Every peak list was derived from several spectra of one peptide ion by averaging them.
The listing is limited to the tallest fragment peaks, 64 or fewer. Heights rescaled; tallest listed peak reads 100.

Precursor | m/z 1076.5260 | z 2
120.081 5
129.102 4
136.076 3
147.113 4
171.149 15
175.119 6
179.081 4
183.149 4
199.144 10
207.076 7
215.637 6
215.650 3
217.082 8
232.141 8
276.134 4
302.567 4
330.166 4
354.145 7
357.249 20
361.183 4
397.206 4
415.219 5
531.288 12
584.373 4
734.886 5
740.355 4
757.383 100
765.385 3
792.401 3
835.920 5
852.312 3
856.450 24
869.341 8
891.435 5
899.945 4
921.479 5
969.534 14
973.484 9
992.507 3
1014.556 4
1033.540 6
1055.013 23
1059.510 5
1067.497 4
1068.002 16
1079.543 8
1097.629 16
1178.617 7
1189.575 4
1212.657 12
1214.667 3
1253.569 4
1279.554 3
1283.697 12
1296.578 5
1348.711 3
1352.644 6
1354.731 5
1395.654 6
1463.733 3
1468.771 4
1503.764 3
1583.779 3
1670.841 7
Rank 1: SSSMASVC(+57.02)GASLALMDAGVPIK
Posterior probability: 0.60
Peak annotations: y1 at 147.113, y3 at 357.249, y6 at 584.373, y10 at 1014.556, y12 at 1214.667, y1-H2O at 129.102, y16-H2O^2+ at 792.401, y17-H2O at 1670.841, y17-H2O^2+ at 835.920, precursor-H2O^2+ at 1067.497, precursor-NH3^2+ at 1068.002

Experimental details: Sample from Escherichia coli. Peptide fragmentation: HCD.